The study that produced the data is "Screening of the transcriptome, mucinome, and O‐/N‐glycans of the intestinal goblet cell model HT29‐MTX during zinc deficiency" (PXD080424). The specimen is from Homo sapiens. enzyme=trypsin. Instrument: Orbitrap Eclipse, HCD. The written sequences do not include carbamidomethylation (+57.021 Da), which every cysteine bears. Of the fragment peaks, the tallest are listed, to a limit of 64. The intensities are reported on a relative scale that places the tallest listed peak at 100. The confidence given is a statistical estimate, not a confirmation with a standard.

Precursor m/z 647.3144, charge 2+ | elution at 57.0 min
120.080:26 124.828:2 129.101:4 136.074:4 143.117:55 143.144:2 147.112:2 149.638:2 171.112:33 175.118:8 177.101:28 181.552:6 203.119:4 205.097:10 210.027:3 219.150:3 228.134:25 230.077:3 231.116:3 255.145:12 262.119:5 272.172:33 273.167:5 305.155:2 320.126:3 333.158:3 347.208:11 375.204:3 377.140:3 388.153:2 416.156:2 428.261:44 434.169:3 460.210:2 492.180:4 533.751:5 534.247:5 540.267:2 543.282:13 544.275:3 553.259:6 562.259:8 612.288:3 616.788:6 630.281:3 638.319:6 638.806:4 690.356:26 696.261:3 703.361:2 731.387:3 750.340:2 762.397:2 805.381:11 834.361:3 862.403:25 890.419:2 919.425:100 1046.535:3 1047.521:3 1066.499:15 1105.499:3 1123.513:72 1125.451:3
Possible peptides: {"AVGFGGDFDGVPR": "secure"}
Theoretical neutral mass: 1292.6149 Da
Precursor mass error: -0.5 ppm
Bond coverage: 10 of 12
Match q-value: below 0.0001
Protein match: Dipeptidase 1 (DPEP1, P16444)
Protein positions: 298-310
Measured neutral mass: 1292.614 Da
Order not shown by the fragments: A1-V2, G10-V11
Assignments:
- imm F, 120.08
- a2, 143.12
- b2, 171.11
- y1, 175.12
- internal GF-CO, 177.10
- internal GF, 205.10
- b3, 228.13
- internal GGD, 230.08
- y2-NH3, 255.15
- internal GFG, 262.12
- y2, 272.17
- internal GDF, 320.13
- a4, 347.21
- b4, 375.20
- y4, 428.26
- y10++, 533.75
- y10++ isotope, 534.25
- y5, 543.28
- y11-H2O++, 553.26
- y11++, 562.26
- prec-NH3++, 638.81
- y6, 690.36
- y7, 805.38
- y8, 862.40
- y9, 919.43
- y10, 1066.50
- y11-H2O, 1105.50
- y11, 1123.51